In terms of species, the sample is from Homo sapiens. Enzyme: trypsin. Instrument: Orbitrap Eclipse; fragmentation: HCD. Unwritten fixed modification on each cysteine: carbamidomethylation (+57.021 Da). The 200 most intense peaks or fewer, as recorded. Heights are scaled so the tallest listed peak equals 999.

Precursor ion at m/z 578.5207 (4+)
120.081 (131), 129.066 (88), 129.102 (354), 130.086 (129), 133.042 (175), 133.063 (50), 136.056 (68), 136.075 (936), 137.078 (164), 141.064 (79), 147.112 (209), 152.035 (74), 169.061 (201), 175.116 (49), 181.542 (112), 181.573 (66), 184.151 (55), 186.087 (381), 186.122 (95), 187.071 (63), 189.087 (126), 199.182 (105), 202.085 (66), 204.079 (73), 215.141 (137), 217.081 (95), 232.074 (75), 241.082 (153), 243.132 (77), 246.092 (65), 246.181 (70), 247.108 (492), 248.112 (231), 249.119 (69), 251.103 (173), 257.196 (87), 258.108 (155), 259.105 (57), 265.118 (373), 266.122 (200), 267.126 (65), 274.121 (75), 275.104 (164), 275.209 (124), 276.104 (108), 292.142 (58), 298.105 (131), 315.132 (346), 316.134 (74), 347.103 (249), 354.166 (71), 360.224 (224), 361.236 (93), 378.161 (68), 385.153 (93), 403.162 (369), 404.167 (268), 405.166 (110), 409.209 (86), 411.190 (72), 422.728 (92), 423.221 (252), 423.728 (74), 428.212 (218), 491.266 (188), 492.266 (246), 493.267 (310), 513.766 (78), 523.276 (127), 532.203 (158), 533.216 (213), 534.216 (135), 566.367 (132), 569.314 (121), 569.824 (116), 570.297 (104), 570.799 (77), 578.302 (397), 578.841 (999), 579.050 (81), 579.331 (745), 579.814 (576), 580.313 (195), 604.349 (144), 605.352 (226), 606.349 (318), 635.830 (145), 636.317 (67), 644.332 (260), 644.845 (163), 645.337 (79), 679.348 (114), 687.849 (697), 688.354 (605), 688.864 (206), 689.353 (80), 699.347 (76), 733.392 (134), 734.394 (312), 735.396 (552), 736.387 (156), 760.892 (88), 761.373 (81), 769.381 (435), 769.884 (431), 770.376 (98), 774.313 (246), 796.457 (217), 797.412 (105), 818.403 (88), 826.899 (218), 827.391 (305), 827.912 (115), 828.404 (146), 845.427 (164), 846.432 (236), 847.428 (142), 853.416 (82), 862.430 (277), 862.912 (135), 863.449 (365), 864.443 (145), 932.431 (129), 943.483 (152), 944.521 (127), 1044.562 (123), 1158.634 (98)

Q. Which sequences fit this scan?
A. {"GQELCADYSENTFTEYKKK": 0.99}

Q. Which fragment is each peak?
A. 120.081 is imm. F; 129.102 is y1-H2O; 130.086 is y1-NH3; 133.042 is imm. C(cam); 136.075 is imm. Y; 137.078 is imm. Y M+1; 147.112 is y1; 169.061 is b2-NH3; 186.087 is b2; 257.196 is y2-H2O; 275.209 is y2; 298.105 is b3-NH3; 315.132 is b3; 316.134 is b3 M+1; 347.103 is internal CAD; 385.153 is internal ELC-H2O; 403.162 is internal ELC; 411.190 is b4-NH3; 428.212 is b4; 566.367 is y4; 635.830 is y10-NH3 2+; 644.332 is y10 2+; 679.348 is y11-NH3 2+; 687.849 is y11 2+; 688.354 is y11 2+ M+1; 769.381 is y12 2+; 769.884 is y12 2+ M+1; 774.313 is b7; 796.457 is y6; 826.899 is y13 2+; 853.416 is y14-H2O 2+; 1044.562 is y8; 1158.634 is y9
Likely co-fragmented peptide: EYQELMNVK (2+), giving 246.181 is y2; 360.224 is y3; 491.266 is y4; 604.349 is y5; 733.392 is y6